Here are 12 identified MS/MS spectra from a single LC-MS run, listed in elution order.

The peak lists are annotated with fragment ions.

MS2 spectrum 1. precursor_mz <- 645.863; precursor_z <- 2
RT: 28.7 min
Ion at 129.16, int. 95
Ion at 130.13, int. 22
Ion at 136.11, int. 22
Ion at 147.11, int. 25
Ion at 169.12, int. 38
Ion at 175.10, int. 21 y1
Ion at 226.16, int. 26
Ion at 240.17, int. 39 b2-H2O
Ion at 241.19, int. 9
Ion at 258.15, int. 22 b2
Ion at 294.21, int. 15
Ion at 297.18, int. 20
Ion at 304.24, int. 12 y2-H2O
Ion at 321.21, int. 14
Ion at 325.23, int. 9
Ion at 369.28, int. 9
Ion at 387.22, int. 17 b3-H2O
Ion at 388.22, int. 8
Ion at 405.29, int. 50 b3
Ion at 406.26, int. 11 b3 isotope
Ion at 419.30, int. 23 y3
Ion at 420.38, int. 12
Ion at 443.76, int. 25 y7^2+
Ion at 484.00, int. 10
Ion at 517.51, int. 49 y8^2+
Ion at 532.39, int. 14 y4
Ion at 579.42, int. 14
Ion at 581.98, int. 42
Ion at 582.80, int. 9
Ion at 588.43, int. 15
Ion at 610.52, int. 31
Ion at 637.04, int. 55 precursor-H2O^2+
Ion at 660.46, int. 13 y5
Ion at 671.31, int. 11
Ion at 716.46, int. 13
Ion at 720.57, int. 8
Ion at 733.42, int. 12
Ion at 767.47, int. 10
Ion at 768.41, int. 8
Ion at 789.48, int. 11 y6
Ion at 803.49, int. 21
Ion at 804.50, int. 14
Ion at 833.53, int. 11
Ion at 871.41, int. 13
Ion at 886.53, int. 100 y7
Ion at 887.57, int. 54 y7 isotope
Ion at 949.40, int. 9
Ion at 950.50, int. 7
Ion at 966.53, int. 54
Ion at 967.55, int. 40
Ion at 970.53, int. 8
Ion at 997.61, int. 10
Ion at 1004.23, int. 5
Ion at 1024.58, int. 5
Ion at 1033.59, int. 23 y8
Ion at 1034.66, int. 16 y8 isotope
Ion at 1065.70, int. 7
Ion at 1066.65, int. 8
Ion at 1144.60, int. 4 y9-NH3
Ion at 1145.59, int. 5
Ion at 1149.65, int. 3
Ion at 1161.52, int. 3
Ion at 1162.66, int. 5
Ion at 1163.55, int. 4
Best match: EKFPEKIPFR
Confidence: 0.95
Also possible: KEFPEKIPFR 0.05
Modified residues: none | Monoisotopic mass: 1289.7132 Da | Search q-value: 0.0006

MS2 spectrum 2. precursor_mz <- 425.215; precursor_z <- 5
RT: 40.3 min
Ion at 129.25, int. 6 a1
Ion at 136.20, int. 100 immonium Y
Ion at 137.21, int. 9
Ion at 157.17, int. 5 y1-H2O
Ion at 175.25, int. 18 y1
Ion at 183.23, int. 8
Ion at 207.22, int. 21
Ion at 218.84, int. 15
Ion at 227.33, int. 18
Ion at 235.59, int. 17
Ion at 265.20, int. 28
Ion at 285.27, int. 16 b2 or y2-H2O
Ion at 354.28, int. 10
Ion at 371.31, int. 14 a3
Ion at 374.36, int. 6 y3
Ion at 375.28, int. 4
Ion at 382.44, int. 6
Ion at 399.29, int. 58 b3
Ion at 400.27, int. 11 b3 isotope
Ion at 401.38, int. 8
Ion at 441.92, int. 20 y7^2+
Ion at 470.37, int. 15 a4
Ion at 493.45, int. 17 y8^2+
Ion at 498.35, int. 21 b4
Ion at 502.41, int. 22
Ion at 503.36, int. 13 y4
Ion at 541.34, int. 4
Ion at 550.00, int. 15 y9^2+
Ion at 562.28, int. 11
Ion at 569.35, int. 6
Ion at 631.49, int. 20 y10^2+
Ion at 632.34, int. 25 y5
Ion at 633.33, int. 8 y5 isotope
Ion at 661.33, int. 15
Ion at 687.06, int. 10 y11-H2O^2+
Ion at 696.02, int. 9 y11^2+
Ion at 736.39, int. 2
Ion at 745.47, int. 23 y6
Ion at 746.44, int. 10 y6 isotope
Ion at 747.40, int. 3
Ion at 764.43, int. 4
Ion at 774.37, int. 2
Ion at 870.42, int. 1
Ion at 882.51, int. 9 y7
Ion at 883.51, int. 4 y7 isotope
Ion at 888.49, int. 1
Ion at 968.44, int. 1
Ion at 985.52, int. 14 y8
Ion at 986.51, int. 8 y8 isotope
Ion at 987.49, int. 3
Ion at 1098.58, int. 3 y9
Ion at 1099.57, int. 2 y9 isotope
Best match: RQNVAYEYLCHLEEAKR
Confidence: 0.90
Also possible: none in contention

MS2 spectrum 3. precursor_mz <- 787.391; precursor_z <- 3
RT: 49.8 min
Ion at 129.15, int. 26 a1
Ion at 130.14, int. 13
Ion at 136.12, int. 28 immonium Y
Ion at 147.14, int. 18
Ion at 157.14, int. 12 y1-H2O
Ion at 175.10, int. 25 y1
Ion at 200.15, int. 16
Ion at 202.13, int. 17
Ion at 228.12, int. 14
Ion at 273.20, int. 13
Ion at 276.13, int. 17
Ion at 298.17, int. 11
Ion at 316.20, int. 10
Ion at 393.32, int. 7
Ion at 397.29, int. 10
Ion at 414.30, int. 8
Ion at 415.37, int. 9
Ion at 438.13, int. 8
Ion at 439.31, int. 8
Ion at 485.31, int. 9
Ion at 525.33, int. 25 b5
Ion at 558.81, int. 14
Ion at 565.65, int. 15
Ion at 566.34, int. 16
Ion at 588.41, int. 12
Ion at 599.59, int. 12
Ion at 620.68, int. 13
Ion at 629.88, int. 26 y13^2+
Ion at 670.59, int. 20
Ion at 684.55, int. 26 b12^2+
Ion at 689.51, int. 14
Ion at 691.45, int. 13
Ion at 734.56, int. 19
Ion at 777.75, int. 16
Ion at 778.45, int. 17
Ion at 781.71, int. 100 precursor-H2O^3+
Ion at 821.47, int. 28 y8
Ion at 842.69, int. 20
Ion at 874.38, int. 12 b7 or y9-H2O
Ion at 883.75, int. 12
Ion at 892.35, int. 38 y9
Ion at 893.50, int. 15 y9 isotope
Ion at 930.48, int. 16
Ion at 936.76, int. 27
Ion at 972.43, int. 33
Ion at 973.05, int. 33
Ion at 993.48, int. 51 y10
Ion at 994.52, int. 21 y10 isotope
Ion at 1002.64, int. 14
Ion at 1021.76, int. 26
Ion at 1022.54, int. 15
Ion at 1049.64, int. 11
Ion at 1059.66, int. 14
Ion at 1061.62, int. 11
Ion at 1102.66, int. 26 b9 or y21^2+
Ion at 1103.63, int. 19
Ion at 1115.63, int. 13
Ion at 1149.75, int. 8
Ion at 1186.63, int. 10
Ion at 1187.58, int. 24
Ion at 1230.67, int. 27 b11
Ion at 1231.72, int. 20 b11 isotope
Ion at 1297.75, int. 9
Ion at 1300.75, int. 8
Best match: RGPLTWYLDGAHTASSAQACVR
Confidence: 0.90
Also possible: none in contention

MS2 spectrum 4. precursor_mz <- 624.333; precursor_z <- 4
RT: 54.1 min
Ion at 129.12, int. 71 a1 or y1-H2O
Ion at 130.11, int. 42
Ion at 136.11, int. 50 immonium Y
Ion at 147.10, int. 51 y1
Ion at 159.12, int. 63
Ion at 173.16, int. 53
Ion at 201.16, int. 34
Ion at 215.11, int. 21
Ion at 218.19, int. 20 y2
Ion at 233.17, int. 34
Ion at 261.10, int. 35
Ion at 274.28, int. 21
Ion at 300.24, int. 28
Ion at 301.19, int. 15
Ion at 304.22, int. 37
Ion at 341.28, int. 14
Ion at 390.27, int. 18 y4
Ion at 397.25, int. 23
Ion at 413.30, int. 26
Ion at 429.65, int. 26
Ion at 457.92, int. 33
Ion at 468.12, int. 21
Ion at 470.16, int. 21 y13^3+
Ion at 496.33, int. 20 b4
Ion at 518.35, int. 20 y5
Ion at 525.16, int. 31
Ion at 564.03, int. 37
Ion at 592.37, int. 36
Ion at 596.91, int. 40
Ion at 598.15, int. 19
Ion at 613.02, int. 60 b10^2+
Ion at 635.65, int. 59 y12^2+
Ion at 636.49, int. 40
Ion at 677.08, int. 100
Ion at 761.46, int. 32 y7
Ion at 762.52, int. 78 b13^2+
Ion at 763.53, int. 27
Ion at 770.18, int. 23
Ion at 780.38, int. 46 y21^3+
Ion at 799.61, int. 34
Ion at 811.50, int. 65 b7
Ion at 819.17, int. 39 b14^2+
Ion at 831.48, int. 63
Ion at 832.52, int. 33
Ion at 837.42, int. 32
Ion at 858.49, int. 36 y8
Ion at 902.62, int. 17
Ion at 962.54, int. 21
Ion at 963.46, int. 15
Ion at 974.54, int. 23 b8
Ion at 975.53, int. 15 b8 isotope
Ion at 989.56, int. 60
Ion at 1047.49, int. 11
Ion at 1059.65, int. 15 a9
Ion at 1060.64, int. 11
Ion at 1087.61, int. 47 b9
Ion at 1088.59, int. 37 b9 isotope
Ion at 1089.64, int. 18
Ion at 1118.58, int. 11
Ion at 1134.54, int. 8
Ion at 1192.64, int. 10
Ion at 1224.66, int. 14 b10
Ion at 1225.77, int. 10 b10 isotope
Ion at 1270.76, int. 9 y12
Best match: RPIELSDYIHPVCLPDKQTAAK
Confidence: 0.90
Also possible: none in contention

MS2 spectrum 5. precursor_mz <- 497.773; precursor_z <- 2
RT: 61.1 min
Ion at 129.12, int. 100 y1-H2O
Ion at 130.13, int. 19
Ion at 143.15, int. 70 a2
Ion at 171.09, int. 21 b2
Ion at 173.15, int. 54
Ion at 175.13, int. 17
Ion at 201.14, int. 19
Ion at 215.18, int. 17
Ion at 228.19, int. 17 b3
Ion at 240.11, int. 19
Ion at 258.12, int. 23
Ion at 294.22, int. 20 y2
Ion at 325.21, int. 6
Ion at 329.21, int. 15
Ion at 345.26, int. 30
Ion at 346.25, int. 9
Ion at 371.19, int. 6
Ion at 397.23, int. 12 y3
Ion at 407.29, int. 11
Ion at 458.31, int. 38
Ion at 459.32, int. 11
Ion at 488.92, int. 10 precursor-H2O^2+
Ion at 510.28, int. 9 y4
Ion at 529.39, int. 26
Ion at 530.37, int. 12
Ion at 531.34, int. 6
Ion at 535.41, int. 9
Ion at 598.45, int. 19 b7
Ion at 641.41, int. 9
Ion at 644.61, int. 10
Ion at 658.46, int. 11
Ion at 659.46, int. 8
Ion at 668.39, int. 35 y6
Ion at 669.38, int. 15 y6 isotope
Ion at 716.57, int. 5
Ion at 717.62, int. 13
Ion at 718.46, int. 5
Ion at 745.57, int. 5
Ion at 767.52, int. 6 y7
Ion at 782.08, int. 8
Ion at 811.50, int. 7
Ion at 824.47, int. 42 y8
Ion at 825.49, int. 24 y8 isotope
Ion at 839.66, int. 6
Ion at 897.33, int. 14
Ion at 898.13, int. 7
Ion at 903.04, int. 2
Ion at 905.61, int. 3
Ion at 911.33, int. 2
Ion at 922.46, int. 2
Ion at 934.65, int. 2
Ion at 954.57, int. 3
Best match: GLGVSALCFK
Confidence: 0.90
Also possible: none in contention

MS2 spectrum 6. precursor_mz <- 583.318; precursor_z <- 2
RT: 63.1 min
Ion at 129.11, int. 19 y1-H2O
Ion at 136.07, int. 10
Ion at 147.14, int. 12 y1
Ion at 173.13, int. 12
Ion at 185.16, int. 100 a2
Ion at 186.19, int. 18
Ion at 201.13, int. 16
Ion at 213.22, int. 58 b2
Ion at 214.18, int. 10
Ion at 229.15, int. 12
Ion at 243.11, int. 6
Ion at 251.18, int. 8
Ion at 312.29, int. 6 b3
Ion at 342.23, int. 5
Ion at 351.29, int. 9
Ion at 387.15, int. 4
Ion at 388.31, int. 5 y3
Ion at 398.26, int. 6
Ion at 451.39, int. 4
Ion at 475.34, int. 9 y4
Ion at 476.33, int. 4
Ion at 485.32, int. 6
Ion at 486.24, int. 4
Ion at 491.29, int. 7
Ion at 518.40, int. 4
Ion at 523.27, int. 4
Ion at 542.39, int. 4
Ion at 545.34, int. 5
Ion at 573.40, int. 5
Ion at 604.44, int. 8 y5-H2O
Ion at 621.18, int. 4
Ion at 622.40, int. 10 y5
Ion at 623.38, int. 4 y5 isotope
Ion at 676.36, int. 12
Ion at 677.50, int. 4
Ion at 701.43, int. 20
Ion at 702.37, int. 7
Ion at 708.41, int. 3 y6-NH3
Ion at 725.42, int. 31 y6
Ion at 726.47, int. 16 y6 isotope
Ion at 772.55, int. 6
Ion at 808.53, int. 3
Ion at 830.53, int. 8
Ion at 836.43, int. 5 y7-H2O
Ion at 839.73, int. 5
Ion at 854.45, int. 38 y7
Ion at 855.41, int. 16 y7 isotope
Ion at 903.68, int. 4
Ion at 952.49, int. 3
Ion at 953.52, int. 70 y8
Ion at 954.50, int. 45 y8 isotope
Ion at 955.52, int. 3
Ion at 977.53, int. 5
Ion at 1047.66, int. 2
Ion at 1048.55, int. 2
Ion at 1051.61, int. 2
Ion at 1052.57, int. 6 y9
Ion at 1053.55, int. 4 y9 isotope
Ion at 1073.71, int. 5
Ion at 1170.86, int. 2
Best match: LVVECFSQLK
Confidence: 0.90
Also possible: none in contention

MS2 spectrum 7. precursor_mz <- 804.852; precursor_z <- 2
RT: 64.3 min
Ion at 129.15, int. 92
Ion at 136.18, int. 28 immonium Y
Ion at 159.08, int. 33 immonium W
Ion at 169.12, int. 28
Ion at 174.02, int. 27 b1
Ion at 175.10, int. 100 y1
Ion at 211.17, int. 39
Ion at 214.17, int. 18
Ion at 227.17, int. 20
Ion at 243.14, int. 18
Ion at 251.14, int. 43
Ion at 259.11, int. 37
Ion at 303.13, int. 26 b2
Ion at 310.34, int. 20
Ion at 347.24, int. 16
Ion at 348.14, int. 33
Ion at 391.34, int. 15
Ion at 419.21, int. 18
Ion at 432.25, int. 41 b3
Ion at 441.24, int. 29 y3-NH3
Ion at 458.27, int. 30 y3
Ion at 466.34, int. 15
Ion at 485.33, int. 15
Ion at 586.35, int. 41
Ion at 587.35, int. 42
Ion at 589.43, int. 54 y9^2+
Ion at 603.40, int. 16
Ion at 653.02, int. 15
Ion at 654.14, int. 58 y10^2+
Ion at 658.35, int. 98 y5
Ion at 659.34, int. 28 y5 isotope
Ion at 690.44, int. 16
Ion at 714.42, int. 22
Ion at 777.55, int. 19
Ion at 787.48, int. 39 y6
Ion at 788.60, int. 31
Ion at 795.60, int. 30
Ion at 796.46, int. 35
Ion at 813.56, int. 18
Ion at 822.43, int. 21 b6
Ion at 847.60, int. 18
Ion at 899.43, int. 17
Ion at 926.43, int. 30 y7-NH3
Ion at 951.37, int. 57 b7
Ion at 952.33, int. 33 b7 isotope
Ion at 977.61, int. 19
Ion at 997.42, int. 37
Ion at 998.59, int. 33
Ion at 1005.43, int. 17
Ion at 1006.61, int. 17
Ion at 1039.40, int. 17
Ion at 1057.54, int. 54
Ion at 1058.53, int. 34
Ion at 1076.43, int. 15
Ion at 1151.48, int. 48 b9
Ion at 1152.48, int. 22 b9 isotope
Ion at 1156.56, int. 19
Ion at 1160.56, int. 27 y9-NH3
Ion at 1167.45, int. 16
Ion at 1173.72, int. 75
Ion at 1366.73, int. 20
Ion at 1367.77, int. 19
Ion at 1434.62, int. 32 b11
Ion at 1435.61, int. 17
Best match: [+42.0106]-MEEYAREPCPWR
Confidence: 0.90
Also possible: none in contention

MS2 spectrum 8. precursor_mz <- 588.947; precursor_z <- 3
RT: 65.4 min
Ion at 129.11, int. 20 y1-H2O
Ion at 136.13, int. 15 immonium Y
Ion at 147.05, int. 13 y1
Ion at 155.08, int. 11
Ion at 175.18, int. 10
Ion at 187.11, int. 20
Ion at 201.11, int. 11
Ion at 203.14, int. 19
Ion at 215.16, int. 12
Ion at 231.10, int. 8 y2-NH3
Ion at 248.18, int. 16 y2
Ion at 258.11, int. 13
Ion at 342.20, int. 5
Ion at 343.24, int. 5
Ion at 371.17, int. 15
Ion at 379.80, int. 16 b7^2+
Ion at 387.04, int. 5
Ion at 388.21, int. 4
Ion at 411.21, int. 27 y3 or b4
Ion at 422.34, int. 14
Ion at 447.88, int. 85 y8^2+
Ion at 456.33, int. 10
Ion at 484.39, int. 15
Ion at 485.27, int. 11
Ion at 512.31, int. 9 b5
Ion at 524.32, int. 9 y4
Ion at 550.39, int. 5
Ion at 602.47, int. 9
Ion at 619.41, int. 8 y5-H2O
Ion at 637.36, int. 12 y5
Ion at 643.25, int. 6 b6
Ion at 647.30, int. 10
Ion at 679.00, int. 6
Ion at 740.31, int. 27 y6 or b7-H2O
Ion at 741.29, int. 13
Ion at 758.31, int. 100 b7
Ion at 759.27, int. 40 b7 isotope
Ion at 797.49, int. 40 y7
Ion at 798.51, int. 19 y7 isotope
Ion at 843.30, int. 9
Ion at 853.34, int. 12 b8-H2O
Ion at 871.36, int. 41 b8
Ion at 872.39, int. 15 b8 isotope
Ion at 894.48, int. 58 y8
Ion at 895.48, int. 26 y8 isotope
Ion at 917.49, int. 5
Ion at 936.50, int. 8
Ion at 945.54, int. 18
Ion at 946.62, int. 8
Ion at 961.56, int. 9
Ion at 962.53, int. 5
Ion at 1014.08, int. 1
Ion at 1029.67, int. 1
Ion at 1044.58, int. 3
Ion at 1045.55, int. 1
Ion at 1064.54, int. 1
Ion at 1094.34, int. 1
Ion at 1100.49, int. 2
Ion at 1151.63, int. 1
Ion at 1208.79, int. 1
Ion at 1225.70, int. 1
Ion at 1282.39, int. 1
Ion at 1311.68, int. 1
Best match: TGDHTMDIPGCLLYTK
Confidence: 0.90
Also possible: none in contention

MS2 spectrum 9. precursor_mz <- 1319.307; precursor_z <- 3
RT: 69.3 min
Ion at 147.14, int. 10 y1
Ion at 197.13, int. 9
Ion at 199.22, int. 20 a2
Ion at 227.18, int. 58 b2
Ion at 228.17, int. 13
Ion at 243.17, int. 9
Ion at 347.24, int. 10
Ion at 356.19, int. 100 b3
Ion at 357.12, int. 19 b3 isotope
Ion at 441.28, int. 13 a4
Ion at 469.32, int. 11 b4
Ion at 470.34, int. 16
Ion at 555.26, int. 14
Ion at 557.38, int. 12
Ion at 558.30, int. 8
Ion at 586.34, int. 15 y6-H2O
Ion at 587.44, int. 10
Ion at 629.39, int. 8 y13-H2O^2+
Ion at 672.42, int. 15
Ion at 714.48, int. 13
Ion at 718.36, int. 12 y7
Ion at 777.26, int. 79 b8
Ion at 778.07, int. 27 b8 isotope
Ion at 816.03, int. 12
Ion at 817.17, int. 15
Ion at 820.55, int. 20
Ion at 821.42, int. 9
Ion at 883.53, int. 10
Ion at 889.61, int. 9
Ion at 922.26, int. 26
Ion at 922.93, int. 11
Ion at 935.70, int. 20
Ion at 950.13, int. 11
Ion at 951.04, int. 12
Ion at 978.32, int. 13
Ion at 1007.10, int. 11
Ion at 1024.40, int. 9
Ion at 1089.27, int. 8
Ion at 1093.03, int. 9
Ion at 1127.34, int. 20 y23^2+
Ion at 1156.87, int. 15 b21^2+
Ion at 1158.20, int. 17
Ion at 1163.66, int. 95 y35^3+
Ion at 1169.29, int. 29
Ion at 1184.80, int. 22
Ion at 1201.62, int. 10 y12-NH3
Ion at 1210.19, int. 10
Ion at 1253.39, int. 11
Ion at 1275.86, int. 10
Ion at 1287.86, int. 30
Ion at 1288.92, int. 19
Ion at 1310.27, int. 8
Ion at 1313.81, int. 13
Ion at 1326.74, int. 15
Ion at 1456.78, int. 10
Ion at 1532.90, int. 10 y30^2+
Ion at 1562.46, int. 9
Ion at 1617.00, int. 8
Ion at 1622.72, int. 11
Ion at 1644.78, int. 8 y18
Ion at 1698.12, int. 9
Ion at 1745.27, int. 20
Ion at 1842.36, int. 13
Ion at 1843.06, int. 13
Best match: ILEIPGPGDNQHFGDLHQTELGPSGAGCQVGINQNGTGK
Confidence: 0.90
Also possible: none in contention

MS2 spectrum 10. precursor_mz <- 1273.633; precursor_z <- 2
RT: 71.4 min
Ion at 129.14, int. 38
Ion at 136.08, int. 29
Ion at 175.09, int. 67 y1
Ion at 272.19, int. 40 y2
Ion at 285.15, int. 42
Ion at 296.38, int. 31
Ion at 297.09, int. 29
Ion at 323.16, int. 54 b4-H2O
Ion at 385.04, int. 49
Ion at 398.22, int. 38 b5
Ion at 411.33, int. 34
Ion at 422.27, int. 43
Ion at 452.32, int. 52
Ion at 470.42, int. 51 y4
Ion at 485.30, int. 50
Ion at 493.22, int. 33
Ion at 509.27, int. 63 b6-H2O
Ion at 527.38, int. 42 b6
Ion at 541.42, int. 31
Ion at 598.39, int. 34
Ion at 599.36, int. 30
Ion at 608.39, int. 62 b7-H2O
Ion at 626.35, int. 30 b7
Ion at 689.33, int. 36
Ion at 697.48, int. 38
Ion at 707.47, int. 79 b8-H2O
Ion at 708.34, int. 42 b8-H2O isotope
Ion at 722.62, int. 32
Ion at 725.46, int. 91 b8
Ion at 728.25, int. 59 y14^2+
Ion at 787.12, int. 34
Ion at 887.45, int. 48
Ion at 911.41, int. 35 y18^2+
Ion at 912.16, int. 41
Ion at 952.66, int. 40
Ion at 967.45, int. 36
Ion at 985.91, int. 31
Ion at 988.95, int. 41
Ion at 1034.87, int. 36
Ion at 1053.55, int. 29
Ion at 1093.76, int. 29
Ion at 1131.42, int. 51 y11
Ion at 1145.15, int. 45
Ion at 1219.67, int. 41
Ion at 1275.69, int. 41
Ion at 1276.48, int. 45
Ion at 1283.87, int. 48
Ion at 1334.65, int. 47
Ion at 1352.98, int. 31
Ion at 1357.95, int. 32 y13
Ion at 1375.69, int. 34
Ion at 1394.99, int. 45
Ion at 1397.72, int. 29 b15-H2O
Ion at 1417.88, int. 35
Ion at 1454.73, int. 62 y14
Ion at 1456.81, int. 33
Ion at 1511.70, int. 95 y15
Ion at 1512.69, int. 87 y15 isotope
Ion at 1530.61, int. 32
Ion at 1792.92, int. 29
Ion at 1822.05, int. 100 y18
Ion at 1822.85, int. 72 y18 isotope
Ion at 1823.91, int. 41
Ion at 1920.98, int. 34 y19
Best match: GPSVGEVVPNVGPPEGAVTCETPTPR
Confidence: 0.90
Also possible: none in contention

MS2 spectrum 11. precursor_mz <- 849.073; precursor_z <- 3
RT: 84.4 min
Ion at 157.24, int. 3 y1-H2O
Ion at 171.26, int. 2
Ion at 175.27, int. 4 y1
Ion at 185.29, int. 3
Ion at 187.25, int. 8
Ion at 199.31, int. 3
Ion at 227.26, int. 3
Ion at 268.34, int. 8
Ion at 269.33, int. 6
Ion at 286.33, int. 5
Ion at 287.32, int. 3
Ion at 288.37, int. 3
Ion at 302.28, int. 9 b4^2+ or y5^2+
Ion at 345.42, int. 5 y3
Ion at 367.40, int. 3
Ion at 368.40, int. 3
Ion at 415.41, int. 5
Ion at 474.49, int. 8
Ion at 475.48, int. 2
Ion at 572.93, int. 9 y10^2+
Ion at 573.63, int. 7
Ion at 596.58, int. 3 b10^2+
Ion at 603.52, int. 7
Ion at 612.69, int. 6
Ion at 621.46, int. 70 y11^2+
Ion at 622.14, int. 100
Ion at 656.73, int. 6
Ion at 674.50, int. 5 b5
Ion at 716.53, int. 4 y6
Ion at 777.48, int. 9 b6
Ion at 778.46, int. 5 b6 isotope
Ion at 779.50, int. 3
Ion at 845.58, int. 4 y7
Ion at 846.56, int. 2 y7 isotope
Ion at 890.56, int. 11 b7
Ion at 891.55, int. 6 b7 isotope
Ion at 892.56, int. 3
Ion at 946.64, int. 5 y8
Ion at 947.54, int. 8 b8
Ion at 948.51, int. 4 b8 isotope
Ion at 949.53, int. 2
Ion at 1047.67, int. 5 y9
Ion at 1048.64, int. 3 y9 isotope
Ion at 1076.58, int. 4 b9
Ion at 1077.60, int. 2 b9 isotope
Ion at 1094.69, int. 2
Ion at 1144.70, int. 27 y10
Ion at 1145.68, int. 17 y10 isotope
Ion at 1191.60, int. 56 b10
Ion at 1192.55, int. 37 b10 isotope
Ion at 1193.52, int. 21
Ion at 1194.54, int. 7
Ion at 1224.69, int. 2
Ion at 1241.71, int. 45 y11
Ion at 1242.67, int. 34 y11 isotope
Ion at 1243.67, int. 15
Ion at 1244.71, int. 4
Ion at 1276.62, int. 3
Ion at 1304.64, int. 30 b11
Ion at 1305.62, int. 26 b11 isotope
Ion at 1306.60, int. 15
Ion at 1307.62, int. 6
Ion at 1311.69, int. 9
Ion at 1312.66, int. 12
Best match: RWMEACLGEDLPPTTELEEGLR
Confidence: 0.90
Also possible: none in contention

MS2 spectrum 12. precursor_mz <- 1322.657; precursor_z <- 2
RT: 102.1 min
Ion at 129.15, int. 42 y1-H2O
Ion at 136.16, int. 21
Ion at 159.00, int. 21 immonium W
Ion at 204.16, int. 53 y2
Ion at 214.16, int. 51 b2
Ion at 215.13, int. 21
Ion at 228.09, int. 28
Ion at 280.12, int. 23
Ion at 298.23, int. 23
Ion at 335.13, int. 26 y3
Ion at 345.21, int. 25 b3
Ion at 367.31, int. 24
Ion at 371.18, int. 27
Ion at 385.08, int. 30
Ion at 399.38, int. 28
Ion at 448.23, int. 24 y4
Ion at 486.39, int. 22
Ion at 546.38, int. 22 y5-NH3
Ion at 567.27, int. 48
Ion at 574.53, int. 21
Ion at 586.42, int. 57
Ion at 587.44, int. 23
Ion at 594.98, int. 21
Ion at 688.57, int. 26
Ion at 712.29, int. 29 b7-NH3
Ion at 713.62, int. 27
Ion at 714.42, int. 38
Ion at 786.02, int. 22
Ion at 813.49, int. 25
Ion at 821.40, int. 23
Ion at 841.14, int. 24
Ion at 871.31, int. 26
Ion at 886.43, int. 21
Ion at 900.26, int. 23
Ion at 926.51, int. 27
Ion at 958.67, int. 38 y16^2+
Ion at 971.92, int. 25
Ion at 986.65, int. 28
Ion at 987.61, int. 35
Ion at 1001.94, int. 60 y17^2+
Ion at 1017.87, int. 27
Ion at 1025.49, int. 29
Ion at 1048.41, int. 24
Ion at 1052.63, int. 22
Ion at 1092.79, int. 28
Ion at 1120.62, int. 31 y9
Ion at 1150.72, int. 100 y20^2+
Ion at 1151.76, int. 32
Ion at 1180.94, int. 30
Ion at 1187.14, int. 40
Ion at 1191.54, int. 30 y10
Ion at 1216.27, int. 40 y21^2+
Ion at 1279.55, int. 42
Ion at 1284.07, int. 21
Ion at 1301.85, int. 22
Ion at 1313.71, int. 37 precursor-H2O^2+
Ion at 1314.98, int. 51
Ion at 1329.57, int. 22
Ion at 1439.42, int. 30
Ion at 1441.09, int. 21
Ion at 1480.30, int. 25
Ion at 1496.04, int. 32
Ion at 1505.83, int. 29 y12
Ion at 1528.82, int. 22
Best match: VNMPSLSPAELWQATNRWDLMGK
Confidence: 0.90
Also possible: none in contention
Modified residues: none | Monoisotopic mass: 2643.2938 Da | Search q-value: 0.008

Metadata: Sample source (organism): Homo sapiens. Sample details: strain: HEK; material: cell lysate; extract: GFP-Trap immunoprecipitation, on-bead trypsin/LysC digest; time: 2 days after transfection. Digested with trypsin. Fragmentation: HCD; instrument: Orbitrap Fusion. Fragments were measured at unit resolution, so match them within 0.5 m/z.